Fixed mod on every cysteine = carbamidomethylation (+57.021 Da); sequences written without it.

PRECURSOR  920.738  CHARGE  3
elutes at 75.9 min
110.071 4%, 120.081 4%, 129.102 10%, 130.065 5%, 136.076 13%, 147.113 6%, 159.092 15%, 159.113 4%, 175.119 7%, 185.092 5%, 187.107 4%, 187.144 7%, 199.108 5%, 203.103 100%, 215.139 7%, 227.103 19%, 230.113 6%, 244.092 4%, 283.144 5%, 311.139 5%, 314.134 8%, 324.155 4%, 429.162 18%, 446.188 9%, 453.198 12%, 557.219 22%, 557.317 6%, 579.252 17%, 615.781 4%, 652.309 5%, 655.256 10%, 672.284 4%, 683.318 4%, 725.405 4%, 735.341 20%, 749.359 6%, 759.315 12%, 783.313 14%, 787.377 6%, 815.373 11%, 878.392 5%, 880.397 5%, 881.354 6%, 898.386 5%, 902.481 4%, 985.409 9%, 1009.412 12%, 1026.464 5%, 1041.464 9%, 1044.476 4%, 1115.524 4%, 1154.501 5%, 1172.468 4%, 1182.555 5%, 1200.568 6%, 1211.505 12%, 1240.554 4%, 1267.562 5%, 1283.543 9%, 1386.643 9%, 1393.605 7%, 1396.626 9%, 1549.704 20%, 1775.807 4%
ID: GVPGSEHAPPPSSWYPEPEPSEDQPS
Conf.: 0.90
Alternatives: nothing close
Modifications: none | Formula: C122H170N30O44 | Monoisotopic mass: 2759.1987 Da | Explained intensity: 63% | Bonds covered: 8 of 25 | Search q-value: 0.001 | Species: Mus musculus | Observed mass: 2759.192 Da | Stretches of unproven order: G1-A8, P9-S13, P16-E17, P18-E19, P20-E22, D23-Q24, P25-S26
Ion assignments: imm. H (110.071), a2 (129.102), imm. Y (136.076), imm. W (159.092), y2-H2O (185.092), int. PE-CO (199.108), y2 (203.103), int. PE (227.103), int. DQ (244.092), y3-NH3 (314.134), int. PEP (324.155), y4-NH3 (429.162), y4 (446.188), int. PEPE (453.198), y5-H2O (557.219), int. PGSEHA (579.252), int. PPPSSW (652.309), int. PEPSED (655.256), b8 (735.341), y7 (759.315), y9 (985.409), b13-H2O (1182.555), b13 (1200.568), y11 (1211.505), b14 (1386.643), b15 (1549.704), b17 (1775.807)

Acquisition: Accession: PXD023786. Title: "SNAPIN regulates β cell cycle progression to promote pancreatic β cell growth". The sample was taken from Mus musculus. The study asks how SNAPIN promotes pancreatic beta cell growth. Flag-tagged SNAPIN or an empty vector was expressed in mouse Min6 beta cells and immunoprecipitated with Flag beads in triplicate, and the bound proteins were identified by LC-MS/MS to find SNAPIN-interacting proteins. Sample conditions: strain: Min6; material: pancreatic beta cell line cells; treatment: anti-Flag pull-down; extract: Flag immunoprecipitation eluate. The protease used was trypsin. The mass spectrometer used was Orbitrap Fusion Lumos, with HCD as the fragmentation method.